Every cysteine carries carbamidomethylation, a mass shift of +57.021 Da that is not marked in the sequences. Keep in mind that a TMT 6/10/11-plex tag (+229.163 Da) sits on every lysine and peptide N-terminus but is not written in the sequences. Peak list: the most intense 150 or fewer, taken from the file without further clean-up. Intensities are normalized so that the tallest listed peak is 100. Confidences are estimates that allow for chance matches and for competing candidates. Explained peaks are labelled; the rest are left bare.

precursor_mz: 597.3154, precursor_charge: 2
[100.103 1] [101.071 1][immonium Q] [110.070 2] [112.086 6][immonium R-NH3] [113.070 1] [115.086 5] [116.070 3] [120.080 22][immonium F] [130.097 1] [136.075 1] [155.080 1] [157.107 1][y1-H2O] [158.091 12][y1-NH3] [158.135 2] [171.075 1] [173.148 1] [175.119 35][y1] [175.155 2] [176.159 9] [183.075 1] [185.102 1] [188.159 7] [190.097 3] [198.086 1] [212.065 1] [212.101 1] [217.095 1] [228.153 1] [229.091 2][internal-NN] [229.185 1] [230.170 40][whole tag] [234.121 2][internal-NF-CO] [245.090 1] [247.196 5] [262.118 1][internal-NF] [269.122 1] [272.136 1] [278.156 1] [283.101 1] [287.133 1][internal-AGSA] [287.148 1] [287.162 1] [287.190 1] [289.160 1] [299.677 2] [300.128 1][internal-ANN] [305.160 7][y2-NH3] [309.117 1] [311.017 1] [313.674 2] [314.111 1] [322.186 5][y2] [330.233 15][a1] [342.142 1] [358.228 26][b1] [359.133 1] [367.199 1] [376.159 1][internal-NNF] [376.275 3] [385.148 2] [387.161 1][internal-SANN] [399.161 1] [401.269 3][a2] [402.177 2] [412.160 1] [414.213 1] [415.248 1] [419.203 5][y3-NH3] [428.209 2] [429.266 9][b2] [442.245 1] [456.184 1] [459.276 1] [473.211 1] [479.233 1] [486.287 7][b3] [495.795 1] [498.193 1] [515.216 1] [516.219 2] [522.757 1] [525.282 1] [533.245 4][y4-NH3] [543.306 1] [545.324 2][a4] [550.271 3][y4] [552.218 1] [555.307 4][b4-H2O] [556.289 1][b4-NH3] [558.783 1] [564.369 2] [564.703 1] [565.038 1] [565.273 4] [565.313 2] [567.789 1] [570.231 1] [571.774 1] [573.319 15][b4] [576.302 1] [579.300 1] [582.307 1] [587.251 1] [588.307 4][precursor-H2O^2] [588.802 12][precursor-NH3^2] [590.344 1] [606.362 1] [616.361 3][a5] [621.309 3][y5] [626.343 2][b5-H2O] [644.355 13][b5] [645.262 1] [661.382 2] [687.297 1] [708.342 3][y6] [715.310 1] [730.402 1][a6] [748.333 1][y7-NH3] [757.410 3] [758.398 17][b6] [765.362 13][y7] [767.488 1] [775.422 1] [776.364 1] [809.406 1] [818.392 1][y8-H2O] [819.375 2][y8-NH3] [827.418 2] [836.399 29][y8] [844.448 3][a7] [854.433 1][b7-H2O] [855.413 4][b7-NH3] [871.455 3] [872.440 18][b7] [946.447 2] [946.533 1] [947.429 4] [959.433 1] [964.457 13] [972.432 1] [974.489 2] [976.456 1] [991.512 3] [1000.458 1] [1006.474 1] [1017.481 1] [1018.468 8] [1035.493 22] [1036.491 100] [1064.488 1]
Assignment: QAGSANNFR
Estimated confidence: 0.99
Elemental formula: C47[13C]4H81N16[15N]O16; Calculated monoisotopic mass: 1192.6152 Da; Explained intensity: 56%; Source protein: Protein HTATIP2 (NEMVEDRAFT_v1g244837, A7SF50); Organism: Nematostella vectensis; Measured neutral mass: 1192.616 Da

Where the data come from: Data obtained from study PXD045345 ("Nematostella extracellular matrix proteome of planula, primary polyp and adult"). Sample origin: Nematostella vectensis. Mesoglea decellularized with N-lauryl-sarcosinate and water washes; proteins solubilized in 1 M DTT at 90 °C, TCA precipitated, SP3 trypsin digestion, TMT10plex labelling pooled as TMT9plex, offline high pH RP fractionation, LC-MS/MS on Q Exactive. Sample conditions: material: decellularized mesoglea (extracellular matrix). Digestion was done with trypsin. The instrument in this experiment was Q Exactive.